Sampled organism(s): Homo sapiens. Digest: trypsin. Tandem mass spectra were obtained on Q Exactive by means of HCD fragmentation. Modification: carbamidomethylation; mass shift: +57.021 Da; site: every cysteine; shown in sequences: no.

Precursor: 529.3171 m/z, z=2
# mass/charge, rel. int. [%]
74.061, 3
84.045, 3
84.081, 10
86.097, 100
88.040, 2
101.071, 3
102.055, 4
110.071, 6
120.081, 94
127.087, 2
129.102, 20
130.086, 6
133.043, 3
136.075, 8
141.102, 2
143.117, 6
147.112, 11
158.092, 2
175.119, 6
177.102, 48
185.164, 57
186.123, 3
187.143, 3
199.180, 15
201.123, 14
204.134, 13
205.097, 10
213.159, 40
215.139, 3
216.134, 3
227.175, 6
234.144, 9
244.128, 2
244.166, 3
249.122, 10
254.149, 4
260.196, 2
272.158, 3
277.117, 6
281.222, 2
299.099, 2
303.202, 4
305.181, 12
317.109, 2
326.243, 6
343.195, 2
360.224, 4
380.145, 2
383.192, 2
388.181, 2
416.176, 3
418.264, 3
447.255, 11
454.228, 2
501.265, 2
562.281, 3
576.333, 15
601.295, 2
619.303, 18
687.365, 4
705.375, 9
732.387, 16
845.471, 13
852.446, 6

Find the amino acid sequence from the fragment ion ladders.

Precursor: m/z 529.3171; charge: 2+; neutral mass: 1056.620 Da.

y ladder as read from the C-terminus, with water plus a proton (19.018) as the base:
y1 147.112: +128.094 = K
y2 204.134: +57.022 = G
y3 303.202: +99.068 = V
y4 360.224: +57.022 = G
y5 447.255: +87.031 = S
y6 562.281: +115.026 = D
y7 619.303: +57.022 = G
y8 732.387: +113.084 = L/I
y9 845.471: +113.084 = L/I
The gap from the last y ion to the whole peptide (MH+) is 212.16, which corresponds to perhaps L/I + V (order unknown)

b ladder from the N-terminus, baseline proton = 1.007:
b2 213.159: +212.152 = perhaps L/I + V (order unknown)
b3 326.243: +113.084 = L/I

The steps fix [gap 212.152]LLGDSGVGK, where a mass stands for residues that they leave open. L = Leu or Ile.

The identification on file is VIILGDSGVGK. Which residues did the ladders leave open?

The gap of 212.152 is VI, calculated 212.152.
The peptide's calculated mass is 1056.618 Da.

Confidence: near certain, 99%
Assignments: 84.081: imm. K-NH3; 86.097: imm. L/I; 88.040: imm. D; 129.102: y_1-H2O+; 130.086: y_1-NH3+; 147.112: y_1+; 185.164: a_2+; 186.123: y_2-H2O+; 199.180: int(II-CO); 204.134: y_2+; 213.159: b_2+; 227.175: int(II); 244.128: int(SGV); 303.202: y_3+; 317.109: int(GDSG); 326.243: b_3+; 343.195: y_4-NH3+; 360.224: y_4+; 447.255: y_5+; 562.281: y_6+; 601.295: y_7-H2O+; 619.303: y_7+; 732.387: y_8+; 845.471: y_9+